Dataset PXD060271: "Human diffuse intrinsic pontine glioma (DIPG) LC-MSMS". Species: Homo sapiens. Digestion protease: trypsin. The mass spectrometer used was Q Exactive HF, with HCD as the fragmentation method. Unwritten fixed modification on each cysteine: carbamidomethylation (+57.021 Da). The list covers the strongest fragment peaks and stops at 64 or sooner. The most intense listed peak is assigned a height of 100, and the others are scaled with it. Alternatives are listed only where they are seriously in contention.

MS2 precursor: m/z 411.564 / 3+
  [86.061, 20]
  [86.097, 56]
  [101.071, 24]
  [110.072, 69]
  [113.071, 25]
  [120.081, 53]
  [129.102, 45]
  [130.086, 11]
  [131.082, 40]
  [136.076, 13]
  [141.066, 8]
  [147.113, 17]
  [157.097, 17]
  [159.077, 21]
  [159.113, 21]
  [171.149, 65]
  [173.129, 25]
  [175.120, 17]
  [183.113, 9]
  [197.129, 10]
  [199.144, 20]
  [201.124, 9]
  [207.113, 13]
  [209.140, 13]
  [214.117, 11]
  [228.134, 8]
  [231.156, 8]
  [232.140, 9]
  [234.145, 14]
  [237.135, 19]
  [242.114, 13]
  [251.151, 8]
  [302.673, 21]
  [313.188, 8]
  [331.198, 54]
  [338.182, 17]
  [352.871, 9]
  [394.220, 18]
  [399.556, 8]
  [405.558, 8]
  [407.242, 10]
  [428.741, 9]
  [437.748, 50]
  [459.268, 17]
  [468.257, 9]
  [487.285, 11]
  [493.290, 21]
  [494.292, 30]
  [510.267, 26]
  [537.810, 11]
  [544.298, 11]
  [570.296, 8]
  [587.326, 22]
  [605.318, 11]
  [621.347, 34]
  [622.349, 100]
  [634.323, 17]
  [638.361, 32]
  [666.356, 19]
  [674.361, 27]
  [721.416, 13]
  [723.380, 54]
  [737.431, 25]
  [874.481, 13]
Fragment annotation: immonium L/I (86.10), immonium H (110.07), y1-H2O (129.10), y1-NH3 (130.09), a2 (131.08), b2-H2O (141.07), y1 (147.11), y3-H2O++ (157.10), b2 (159.08), y2 (234.15), b3-H2O (242.11), y3-H2O (313.19), y3 (331.20), int TVH (338.18), precursor-H2O+++ (405.56), int HVGI (407.24), y8-H2O++ (428.74), y8++ (437.75), y4 (468.26), y9++ (487.29), y10++ (537.81), y6 (638.36), y7 (737.43), y8 (874.48)
Peptide call: GTTVHVGIHPSK
ID confidence: very strong
Formula: C54H89N17O16
Matched intensity: 40%
Bond coverage: 9 of 11
Precursor neutral mass: 1231.670 Da
Cleavage: one end was not made by the enzyme
Residues the ladder does not order: G1-T2, G7-I8